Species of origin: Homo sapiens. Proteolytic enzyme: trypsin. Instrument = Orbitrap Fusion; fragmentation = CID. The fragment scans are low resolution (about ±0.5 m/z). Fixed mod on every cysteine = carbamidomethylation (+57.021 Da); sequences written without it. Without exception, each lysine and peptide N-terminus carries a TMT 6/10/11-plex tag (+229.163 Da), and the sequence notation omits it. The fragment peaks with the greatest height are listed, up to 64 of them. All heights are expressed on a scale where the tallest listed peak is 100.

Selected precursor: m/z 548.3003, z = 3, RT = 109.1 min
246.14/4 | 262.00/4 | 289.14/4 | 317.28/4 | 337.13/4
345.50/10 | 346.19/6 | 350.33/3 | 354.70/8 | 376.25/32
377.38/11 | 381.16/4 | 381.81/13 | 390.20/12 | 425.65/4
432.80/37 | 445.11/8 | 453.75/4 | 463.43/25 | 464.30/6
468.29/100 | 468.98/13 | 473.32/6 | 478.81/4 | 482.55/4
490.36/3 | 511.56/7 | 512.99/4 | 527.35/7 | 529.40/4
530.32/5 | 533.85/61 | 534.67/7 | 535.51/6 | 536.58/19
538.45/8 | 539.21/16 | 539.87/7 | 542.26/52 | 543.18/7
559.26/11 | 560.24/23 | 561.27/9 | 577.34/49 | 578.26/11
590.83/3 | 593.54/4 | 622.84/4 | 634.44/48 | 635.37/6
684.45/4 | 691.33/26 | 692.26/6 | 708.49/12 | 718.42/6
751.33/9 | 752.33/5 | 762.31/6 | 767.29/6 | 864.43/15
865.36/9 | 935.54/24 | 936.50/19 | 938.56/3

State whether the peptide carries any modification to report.
No, there is none to report.

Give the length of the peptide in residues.
11 residues long.

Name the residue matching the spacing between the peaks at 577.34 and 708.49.
The difference is 131.15, which corresponds to methionine (M), residue mass 131.04.

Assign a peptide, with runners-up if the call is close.
FTDSAIAMNSK
How sure: very strong, 99%

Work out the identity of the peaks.
y1 at 376.25, y2 at 463.43, y3 at 577.34, y4 at 708.49, y4^2 at 354.70, y5^2 at 390.20, b5 at 751.33, b6 at 864.43, b6^2 at 432.80, b7 at 935.54, b7^2 at 468.29, b8^2 at 533.85, b9^2 at 590.83, y3-H2O at 559.26, y3-NH3 at 560.24, y4-NH3 at 691.33, p-H2O^3 at 542.26, y2 M+1 at 464.30, y3-NH3 M+1 at 561.27, y3 M+1 at 578.26, y4-NH3 M+1 at 692.26, b5 M+1 at 752.33, b6 M+1 at 865.36, b7 M+1 at 936.50

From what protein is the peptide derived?
Ataxin-2-like protein (ATXN2L, Q8WWM7), residues 208 to 218.